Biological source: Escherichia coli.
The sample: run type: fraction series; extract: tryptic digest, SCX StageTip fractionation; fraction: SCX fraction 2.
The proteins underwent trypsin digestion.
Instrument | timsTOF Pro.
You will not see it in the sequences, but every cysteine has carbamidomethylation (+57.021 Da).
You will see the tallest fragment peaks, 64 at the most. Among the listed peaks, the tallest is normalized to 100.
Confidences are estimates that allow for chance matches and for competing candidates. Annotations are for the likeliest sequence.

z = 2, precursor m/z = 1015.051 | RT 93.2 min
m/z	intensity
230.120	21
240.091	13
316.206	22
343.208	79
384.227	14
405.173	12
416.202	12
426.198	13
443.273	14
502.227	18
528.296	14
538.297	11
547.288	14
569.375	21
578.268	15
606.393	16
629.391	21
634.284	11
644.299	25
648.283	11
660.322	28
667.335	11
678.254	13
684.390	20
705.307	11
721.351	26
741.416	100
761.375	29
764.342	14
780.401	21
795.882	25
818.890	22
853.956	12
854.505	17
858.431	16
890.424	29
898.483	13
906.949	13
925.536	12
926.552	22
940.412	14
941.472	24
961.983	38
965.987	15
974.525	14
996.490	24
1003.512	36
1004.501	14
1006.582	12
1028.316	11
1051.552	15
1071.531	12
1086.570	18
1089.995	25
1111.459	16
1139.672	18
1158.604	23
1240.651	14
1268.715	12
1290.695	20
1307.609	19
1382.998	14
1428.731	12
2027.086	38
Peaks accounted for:
343.208 y3
405.173 int. AEFG
426.198 b5-18
648.283 b7
684.390 y6
741.416 y7
761.375 b8
854.505 y8
890.424 b9
925.536 y9
1003.512 b10
1139.672 y11
1268.715 y12
Interpretation: ATAAEFGIELTAIGELVPAR 0.90
Modified residues: none | Monoisotopic mass: 2028.0892 Da | Matched intensity: 30% | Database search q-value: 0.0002